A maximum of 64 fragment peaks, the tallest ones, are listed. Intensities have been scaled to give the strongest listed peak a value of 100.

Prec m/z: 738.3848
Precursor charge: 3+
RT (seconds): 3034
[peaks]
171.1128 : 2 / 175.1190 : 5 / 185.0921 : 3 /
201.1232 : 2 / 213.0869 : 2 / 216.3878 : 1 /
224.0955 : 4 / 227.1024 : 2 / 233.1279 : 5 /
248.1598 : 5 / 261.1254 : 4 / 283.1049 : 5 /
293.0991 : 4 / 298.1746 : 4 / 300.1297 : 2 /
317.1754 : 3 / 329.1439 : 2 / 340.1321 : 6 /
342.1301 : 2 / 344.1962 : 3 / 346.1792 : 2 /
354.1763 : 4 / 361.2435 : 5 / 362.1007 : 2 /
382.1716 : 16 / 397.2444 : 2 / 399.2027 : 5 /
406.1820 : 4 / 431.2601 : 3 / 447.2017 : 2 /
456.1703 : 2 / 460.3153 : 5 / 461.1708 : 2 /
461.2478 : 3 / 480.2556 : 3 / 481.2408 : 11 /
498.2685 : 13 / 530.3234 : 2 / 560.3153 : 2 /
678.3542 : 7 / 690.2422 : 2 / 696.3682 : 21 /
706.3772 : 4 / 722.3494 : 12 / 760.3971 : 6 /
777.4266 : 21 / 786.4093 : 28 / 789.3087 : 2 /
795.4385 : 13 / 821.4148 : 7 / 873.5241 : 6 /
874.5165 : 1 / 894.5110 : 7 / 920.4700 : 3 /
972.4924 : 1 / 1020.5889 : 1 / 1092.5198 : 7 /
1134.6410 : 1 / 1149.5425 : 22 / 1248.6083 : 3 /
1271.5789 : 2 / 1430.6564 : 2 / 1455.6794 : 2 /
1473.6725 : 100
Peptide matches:
- [+57.0215]-QNVVPTVVAVGGDVDMDVLTK, 75%
Neutral mass: 2212.133 Da
What each peak is: internal VA at 171.11, internal TV at 201.12, y2 at 248.16, b2-NH3 at 283.10, internal VPT at 298.17, b2 at 300.13, internal VGGD at 329.14, y3 at 361.24, internal DMD at 362.10, b3-NH3 at 382.17, internal VVPT at 397.24, b3 at 399.20, y4 at 460.32, internal DVDM at 461.17, b4-H2O at 480.26, b4-NH3 at 481.24, b4 at 498.27, b6-H2O at 678.35, b6 at 696.37, y6 at 706.38, b7-H2O at 777.43, b7 at 795.44, y7 at 821.41, b8 at 894.51, y8 at 920.47, y10 at 1092.52, y11 at 1149.54, y12 at 1248.61

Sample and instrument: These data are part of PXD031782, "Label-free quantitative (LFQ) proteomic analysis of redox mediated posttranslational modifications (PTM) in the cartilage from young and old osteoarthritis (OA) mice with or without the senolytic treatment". The sample was prepared from Mus musculus. Recorded for this sample: strain: C57BL/6; material: knee joint cartilage; health: osteoarthritis (anterior cruciate ligament transection). The digestion used trypsin. Run on Q Exactive HF.